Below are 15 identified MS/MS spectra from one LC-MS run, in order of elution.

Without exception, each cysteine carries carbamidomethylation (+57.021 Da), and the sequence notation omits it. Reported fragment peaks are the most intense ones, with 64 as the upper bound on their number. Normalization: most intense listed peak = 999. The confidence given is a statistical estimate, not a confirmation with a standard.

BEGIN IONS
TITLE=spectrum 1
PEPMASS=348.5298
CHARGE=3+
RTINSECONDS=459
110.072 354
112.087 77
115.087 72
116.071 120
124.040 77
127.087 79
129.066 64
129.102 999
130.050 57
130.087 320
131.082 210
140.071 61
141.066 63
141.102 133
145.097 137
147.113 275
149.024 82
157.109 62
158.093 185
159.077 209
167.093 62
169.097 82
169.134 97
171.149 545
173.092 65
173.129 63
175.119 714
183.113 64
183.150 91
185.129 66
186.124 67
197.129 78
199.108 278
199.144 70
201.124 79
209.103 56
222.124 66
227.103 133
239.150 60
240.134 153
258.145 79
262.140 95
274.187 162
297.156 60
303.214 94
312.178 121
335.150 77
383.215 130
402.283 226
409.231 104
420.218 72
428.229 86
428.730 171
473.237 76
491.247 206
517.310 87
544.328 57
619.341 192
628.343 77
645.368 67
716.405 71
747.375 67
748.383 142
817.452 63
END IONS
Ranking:
1. VVPEKGTADK 99%
Labelled peaks:
y1-H2O	129.10
y1-NH3	130.09
y1	147.11
y3++	167.09
a2	171.15
b2	199.14
y4-NH3++	209.10
y2	262.14
b8-NH3++	383.22
y5-H2O	473.24
y5	491.25
y6	619.34
y7	748.38
Looks chimeric with: KVTAQDVRK/3 at m/z 348.88, with y2 303.21, y3 402.28, y4 517.31, y5 645.37, y6 716.41, y7 817.45

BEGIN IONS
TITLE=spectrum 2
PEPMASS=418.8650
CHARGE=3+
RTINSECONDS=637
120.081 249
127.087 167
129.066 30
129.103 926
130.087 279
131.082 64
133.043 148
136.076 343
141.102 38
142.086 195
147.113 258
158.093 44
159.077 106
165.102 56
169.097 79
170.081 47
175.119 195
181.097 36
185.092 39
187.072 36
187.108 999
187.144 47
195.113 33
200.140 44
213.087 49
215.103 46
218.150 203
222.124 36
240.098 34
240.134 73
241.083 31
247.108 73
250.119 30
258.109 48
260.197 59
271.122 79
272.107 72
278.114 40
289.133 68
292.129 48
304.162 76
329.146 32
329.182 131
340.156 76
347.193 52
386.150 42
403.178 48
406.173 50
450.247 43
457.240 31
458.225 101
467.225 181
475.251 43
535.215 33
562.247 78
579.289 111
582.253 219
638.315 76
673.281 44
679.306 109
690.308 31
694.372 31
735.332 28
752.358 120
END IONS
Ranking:
1. DVCKNYQEAK 99%
Labelled peaks:
y1-H2O	129.10
y1-NH3	130.09
immonium C(cam)	133.04
immonium Y	136.08
y1	147.11
a2	187.11
y2-H2O	200.14
b2	215.10
y2	218.15
int(QEA)	329.15
y3-H2O	329.18
y3	347.19
int(CKN)	403.18
int(NYQ)	406.17
y4-H2O	457.24
y4-NH3	458.23
y4	475.25
int(NYQE)	535.22
y5	638.32
y6-NH3	735.33
y6	752.36

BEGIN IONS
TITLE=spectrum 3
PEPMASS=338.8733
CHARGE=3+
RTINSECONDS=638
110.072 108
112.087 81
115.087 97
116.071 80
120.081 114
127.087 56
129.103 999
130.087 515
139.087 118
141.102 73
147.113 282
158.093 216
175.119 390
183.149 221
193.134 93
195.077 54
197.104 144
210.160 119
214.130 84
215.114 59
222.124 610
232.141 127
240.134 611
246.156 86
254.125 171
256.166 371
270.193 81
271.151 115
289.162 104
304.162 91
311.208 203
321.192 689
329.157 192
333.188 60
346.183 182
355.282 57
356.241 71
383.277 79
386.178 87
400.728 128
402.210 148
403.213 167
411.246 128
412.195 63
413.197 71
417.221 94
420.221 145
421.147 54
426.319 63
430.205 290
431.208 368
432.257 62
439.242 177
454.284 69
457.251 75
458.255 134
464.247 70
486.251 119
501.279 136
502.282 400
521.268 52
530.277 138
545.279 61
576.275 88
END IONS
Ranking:
1. RLLAEKER 85%
Labelled peaks:
immonium R-NH3	112.09
b2-NH3++	127.09
y1-NH3	158.09
y1	175.12
b2	270.19
y2	304.16
a3	355.28
b3	383.28
y3	432.26

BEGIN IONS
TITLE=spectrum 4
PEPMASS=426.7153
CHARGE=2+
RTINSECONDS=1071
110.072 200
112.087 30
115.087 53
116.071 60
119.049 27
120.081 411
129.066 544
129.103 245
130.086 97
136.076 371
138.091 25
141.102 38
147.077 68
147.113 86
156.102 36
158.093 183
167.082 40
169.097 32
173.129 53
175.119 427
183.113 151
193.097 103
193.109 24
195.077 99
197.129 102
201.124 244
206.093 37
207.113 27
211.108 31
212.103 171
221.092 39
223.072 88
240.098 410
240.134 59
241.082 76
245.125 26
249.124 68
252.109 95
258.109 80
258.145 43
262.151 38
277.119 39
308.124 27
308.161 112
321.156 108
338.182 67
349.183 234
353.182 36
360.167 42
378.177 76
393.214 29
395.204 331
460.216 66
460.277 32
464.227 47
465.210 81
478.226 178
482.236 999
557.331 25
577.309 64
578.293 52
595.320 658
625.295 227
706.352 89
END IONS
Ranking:
1. EQLSGYR 99%
Labelled peaks:
immonium R-NH3	112.09
immonium Y	136.08
y1-NH3	158.09
int(LS-CO)	173.13
y1	175.12
int(LS-H2O)	183.11
int(GY-CO)	193.10
int(LS)	201.12
int(GY)	221.09
b2-H2O	240.10
int(LSG-H2O)	240.13
b2-NH3	241.08
b2	258.11
int(LSG)	258.15
int(SGY)	308.12
y2-NH3	321.16
y2	338.18
b3-H2O	353.18
y3-NH3	378.18
y3	395.20
y4-H2O	464.23
y4-NH3	465.21
y4	482.24
y5-H2O	577.31
y5-NH3	578.29
y5	595.32
y6-NH3	706.35

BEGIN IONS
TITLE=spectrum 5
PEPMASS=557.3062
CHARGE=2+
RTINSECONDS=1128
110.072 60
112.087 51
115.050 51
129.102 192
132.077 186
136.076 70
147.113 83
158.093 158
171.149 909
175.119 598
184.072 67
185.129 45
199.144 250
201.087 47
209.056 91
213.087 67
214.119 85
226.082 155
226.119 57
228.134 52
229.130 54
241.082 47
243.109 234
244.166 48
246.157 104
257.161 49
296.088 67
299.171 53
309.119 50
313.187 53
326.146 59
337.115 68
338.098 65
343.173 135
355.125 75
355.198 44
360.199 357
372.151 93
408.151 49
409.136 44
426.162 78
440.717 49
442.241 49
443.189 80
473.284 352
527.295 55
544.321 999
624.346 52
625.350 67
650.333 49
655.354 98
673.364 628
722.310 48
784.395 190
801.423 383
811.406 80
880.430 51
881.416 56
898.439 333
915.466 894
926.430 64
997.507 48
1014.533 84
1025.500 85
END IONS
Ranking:
1. VVNQEAINAR 99%
Labelled peaks:
immonium R-NH3	112.09
y1-NH3	158.09
a2	171.15
y1	175.12
int(AI)	185.13
b2	199.14
int(EA)	201.09
int(VN)	214.12
int(IN)	228.13
y2-NH3	229.13
int(NQ)	243.11
y2	246.16
int(AIN)	299.17
b3	313.19
y3-NH3	343.17
y3	360.20
int(NQE)	372.15
int(NQEA)	443.19
y4	473.28
y5-NH3	527.30
y5	544.32
y6-H2O	655.35
y6	673.36
y7-NH3	784.40
y7	801.42
y8-NH3	898.44
y8	915.47
y9-NH3	997.51
y9	1014.53

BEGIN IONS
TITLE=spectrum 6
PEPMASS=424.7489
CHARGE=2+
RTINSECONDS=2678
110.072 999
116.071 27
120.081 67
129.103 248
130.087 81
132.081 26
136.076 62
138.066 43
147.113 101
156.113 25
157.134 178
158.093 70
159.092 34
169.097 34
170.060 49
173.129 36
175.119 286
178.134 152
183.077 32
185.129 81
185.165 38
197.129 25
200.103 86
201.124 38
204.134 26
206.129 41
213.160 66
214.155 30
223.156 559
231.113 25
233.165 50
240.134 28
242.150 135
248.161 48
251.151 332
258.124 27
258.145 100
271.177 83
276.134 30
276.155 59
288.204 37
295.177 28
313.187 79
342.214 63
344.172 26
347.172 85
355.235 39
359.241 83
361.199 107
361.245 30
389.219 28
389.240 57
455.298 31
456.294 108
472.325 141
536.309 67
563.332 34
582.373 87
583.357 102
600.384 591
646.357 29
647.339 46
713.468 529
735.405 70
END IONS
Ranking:
1. LAQFIEK 90%
Labelled peaks:
immonium F	120.08
y1-H2O	129.10
y1-NH3	130.09
y1	147.11
a2	157.13
b2	185.13
y2-H2O	258.15
y2	276.16
b3-H2O	295.18
b3	313.19
y3	389.24
y4	536.31
y5-H2O	646.36
y5-NH3	647.34
y6	735.41

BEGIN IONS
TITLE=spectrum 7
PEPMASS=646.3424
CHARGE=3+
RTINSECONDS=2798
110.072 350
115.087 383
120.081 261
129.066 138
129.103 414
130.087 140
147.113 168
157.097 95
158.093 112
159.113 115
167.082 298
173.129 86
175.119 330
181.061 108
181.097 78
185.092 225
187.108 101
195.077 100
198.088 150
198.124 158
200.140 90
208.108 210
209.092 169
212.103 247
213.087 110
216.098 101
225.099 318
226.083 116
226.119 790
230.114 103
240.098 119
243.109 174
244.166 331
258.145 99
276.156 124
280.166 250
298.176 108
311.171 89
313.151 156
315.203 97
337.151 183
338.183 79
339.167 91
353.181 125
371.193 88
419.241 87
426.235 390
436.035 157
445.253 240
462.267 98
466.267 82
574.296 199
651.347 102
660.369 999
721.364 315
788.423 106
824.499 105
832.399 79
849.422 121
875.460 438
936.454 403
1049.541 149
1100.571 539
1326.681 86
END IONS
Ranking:
1. VSPSIQPQPQSQPTSLSR 90%
Labelled peaks:
y1-NH3	158.09
a2	159.11
y1	175.12
b2	187.11
int(PSI-H2O)	280.17
int(PSI)	298.18
int(PQS)	313.15
b4-H2O	353.18
b4	371.19
int(PSIQ)	426.24
y4	462.27
b5-H2O	466.27
int(PSIQPQ)	651.35
y6	660.37
y7	788.42
y8	875.46
y10	1100.57
Looks chimeric with: QNLSQFEAQAR/2 at m/z 646.32, with b2 243.11, y4 445.25, y5 574.30, y6 721.36, y7 849.42, y8 936.45, y9 1049.54

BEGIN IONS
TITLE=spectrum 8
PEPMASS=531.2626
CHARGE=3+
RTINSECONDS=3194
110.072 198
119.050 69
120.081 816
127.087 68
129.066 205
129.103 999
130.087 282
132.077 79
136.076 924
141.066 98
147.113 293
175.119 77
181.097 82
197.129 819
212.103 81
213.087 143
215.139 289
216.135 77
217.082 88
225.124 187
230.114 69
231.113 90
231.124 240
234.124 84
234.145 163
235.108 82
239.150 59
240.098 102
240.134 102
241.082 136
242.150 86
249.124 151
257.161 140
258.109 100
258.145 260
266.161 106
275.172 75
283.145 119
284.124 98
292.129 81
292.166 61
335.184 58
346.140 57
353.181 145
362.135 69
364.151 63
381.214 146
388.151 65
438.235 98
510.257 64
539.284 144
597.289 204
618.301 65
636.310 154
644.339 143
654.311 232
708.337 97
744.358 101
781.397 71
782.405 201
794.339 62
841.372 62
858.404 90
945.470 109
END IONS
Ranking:
1. ELQEFYKDTYQK 98%
Labelled peaks:
immonium F	120.08
y1-H2O	129.10
y1-NH3	130.09
immonium Y	136.08
y1	147.11
a2	215.14
b2-H2O	225.12
y2-H2O	257.16
y2-NH3	258.15
y2	275.17
b3-H2O	353.18
y3	438.24
y4	539.28
y5	654.31
y6	782.41
y7	945.47

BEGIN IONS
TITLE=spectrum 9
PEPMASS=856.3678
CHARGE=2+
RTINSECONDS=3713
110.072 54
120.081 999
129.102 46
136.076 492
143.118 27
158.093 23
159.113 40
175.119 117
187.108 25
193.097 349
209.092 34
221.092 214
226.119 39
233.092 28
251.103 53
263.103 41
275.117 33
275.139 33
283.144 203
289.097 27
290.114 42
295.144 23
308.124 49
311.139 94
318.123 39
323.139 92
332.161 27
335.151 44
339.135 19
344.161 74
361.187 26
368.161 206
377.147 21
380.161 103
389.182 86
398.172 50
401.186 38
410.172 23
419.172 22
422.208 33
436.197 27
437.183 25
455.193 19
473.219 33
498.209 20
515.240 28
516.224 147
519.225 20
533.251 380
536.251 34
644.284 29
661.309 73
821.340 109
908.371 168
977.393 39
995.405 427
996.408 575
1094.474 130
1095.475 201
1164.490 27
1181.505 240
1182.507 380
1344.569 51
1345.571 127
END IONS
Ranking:
1. GYFYSVSSCQPTCR 99%
Labelled peaks:
immonium F	120.08
immonium Y	136.08
y1-NH3	158.09
int(SV-CO)	159.11
y1	175.12
int(SV)	187.11
a2	193.10
b2	221.09
int(QP)	226.12
int(YS-H2O)	233.09
int(YS)	251.10
int(YF-CO)	283.14
int(CQ)	289.10
int(YF)	311.14
y2-NH3	318.12
y2	335.15
b3	368.16
int(FYS-H2O)	380.16
int(FYS)	398.17
y3-NH3	419.17
y3	436.20
y8++	498.21
y4-H2O	515.24
y4-NH3	516.22
y4	533.25
y5-NH3	644.28
y5	661.31
y6	821.34
y7	908.37
y8-H2O	977.39
y8	995.41
y9	1094.47
y10	1181.51
y11	1344.57

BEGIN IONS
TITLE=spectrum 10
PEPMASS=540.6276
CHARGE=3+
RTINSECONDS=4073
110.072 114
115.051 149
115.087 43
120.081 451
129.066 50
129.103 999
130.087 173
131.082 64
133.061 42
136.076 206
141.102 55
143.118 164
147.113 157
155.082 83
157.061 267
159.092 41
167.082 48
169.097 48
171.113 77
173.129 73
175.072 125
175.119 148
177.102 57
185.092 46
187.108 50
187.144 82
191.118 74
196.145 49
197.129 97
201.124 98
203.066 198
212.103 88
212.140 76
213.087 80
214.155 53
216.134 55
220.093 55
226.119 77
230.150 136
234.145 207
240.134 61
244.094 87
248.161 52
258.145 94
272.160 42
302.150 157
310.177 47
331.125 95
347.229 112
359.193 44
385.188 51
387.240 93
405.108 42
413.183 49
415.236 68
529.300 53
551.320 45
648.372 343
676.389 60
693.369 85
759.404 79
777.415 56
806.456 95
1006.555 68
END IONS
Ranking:
1. SDQLGITKEPGFISK 99%
Labelled peaks:
immonium F	120.08
y1-H2O	129.10
y1-NH3	130.09
y1	147.11
a2	175.07
b2	203.07
y2-H2O	216.13
y2	234.15
int(GIT)	272.16
int(PGF)	302.15
b3	331.13
y3	347.23
int(TKE)	359.19
int(PGFI)	415.24
y5	551.32
y6	648.37
y7-H2O	759.40
y7	777.42
y9	1006.56

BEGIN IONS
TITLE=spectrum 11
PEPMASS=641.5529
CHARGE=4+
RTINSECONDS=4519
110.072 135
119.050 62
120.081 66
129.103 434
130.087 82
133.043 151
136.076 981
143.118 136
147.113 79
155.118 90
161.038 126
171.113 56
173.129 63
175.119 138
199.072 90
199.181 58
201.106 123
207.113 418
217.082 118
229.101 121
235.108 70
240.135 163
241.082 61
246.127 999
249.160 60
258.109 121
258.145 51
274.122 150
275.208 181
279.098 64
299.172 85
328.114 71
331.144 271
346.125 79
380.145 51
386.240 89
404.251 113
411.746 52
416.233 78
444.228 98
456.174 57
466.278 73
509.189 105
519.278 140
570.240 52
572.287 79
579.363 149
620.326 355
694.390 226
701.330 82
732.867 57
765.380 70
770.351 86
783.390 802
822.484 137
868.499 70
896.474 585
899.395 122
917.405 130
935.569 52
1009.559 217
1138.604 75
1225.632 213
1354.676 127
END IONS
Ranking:
1. AYDATTHFETTCDDIKDIYKR 90%
Labelled peaks:
immonium H	110.07
immonium F	120.08
immonium C(cam)	133.04
immonium Y	136.08
y1	175.12
a2	207.11
b2	235.11
y6++	411.75
y3	466.28
y4	579.36
y5	694.39
y6	822.48
y7	935.57

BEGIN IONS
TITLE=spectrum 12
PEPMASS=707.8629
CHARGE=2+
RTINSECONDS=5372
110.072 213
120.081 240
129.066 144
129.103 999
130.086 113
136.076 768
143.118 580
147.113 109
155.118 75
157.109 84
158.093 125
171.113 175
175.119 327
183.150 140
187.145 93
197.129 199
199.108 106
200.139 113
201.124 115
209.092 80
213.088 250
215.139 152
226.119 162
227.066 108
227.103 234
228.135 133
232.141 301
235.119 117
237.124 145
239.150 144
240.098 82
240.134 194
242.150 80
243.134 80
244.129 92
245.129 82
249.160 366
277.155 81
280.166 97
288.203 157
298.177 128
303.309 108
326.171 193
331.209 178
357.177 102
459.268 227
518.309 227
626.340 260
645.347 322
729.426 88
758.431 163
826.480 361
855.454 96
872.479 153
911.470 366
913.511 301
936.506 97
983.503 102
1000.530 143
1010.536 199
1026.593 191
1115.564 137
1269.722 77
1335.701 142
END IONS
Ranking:
1. GLEDQNLWQVGR 99%
Labelled peaks:
a2	143.12
y1-H2O	157.11
y1-NH3	158.09
b2	171.11
y1	175.12
y2	232.14
y3	331.21
y4	459.27
y5	645.35
y6	758.43
y7-NH3	855.45
y7	872.48
y8-NH3	983.50
y8	1000.53
y9	1115.56

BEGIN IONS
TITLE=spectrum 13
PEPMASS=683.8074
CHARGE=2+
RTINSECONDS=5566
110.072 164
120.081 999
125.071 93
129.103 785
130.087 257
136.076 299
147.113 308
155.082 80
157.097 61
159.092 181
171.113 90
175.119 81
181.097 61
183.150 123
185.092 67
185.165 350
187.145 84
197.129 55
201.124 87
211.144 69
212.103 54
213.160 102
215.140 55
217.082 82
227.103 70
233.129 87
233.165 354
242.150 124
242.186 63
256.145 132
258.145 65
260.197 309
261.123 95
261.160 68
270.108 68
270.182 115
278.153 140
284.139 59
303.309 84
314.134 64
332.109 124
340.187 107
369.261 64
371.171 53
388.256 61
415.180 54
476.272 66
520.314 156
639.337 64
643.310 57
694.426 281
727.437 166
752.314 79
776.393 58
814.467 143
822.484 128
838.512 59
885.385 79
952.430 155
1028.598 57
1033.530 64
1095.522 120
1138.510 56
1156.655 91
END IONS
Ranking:
1. MPWSITEEDMK 99%
Labelled peaks:
y1-H2O	129.10
y1-NH3	130.09
y1	147.11
immonium W	159.09
y2	278.15
b3	415.18
y6	752.31
y8	952.43
y9	1138.51
Looks chimeric with: VIRPLDQPSSFDATPYIK/3 at m/z 683.04, with b2 213.16, y2 260.20, b3 369.26, y4 520.31, b6 694.43, b7 822.48

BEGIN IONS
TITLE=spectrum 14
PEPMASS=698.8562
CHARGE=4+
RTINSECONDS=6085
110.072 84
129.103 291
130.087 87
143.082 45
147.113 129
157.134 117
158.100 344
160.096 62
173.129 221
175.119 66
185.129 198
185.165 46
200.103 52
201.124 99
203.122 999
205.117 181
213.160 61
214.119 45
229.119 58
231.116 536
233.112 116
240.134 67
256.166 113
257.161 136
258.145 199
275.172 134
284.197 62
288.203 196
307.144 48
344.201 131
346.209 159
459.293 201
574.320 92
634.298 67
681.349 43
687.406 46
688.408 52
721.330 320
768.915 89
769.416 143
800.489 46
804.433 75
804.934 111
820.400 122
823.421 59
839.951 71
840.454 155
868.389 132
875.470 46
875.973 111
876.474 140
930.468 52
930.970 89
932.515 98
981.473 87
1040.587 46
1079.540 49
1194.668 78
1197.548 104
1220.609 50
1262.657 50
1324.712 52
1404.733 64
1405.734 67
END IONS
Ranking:
1. CPKPVIAAIHGGCIGGGVDLVSACDIR 90%
Labelled peaks:
immonium H	110.07
y1	175.12
y2	288.20
y5	634.30
b13++	681.35
y6	721.33
y7	820.40
b17++	823.42
b19++	930.47
b19++ isotope	930.97

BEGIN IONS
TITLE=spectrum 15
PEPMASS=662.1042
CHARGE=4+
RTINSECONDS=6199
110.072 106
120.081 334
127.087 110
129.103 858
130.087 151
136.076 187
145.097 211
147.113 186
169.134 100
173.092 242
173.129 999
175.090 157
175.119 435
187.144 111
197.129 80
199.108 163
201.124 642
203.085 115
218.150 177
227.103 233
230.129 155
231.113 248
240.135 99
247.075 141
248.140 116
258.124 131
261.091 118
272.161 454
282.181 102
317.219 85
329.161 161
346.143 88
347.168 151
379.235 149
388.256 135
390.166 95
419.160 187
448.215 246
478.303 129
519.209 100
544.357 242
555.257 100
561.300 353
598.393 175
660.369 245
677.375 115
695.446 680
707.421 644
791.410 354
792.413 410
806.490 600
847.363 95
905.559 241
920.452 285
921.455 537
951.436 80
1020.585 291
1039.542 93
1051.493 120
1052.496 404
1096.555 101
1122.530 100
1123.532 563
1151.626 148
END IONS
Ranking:
1. QFAPEYEKIASTLKDNDPPIAVAK 90%
Labelled peaks:
immonium F	120.08
y1-H2O	129.10
y1-NH3	130.09
immonium Y	136.08
y1	147.11
y2-NH3	201.12
y2	218.15
a2	248.14
b2-H2O	258.12
int(IAS)	272.16
int(PIA)	282.18
y3	317.22
b3-H2O	329.16
b3	347.17
int(PPIA)	379.24
y4	388.26
int(PEY)	390.17
int(PPIAV)	478.30
int(PEYE)	519.21
b5-H2O	555.26
y6	598.39
y7	695.45
b7-H2O	847.36
y10	1039.54

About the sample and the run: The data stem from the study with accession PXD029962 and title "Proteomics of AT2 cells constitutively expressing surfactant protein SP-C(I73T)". The sample under study is from Mus musculus. Recorded for this sample: strain: C57BL/6J; material: isolated lung alveolar type 2 cells; genotype: wild type (WT/CreERT). Peptides were produced with trypsin as the protease. Data were collected with HCD fragmentation on Q Exactive HF.